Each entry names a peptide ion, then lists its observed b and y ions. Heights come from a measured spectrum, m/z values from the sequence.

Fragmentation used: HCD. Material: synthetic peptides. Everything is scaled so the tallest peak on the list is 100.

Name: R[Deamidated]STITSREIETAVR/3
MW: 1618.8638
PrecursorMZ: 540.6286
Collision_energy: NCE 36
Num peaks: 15
175.119 13 y1
245.124 1 b2
274.187 1 y2
345.224 3 y3
446.272 13 y4
487.275 3 y8^2
530.791 18 y9^2
560.304 1 b5
575.315 10 y5
581.315 100 y10^2
637.857 53 y11^2
688.381 55 y12^2
723.383 3 b13^2
731.897 37 y13^2
817.441 5 y7

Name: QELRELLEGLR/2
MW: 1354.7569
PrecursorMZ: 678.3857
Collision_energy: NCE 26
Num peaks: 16
175.119 16 y1
258.108 2 b2
345.224 40 y3
474.267 2 y4
527.294 2 b4
534.788 2 b9^2
549.835 100 y9^2
587.351 2 y5
614.356 1 y10^2
656.336 4 b5
700.435 7 y6
829.478 4 y7
882.504 1 b7
1011.547 24 b8
1068.568 2 b9
1181.652 8 b10

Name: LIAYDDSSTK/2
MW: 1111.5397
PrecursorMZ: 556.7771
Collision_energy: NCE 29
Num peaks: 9
227.175 27 b2
298.213 5 b3
335.193 2 y3
422.225 4 y4
537.251 4 y5
652.278 10 y6
815.342 21 y7
886.379 100 y8
999.463 7 y9